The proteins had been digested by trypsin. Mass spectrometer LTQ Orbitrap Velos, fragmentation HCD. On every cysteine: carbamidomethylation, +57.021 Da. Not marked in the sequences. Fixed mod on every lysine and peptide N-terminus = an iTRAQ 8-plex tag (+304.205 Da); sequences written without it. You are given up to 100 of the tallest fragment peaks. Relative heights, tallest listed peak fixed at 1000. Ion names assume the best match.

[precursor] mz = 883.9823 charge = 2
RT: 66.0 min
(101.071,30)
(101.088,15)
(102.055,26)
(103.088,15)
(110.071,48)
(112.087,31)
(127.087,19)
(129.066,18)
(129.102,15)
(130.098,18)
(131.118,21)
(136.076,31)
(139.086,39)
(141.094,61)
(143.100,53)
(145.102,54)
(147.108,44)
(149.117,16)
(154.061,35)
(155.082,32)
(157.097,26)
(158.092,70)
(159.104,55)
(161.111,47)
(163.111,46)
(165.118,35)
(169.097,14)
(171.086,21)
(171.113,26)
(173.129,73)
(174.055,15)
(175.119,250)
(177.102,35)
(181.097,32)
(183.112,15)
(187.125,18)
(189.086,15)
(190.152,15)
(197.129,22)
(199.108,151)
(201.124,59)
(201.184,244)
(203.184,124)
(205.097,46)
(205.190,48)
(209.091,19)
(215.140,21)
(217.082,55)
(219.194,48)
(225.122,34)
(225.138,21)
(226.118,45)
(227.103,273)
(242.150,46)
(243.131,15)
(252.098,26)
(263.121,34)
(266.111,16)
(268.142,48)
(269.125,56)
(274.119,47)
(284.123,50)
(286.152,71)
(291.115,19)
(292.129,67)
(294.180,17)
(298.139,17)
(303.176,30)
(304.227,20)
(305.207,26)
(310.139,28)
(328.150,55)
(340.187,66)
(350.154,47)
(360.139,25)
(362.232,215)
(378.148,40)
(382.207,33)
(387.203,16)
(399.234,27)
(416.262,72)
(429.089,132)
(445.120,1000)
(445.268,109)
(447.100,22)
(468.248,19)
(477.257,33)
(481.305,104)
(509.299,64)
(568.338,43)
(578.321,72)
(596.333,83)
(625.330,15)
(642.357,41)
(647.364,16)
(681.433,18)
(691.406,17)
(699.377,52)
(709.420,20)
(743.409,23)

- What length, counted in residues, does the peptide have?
  Residues: 13.

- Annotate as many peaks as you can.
  101.07 (imm. Q), 102.06 (imm. E), 112.09 (imm. R-NH3), 158.09 (y1-NH3), 175.12 (y1), 286.15 (y2-NH3), 303.18 (y2), 305.21 (intact tag), 310.14 (internal-TPE-H2O), 328.15 (internal-TPE), 340.19 (internal-PEL), 362.23 (b1), 399.23 (y3-NH3), 416.26 (y3), 468.25 (internal-PELQ), 481.31 (a2), 509.30 (b2), 568.34 (a3), 578.32 (b3-H2O), 596.33 (b3), 625.33 (y5-NH3), 642.36 (y5), 681.43 (a4), 691.41 (b4-H2O), 709.42 (b4), 743.41 (y6)

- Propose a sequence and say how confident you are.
  - GFSIVTDTPELQR	99%

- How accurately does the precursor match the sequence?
  Error -0.9 ppm vs. calculated m/z 883.9831.

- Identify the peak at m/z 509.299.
  What appears at m/z 509.299 is b2, namely the first 2 residues (GF), charge 1+.

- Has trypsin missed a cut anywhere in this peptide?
  Zero missed sites.

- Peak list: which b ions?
  b1, b2, b3 and b4.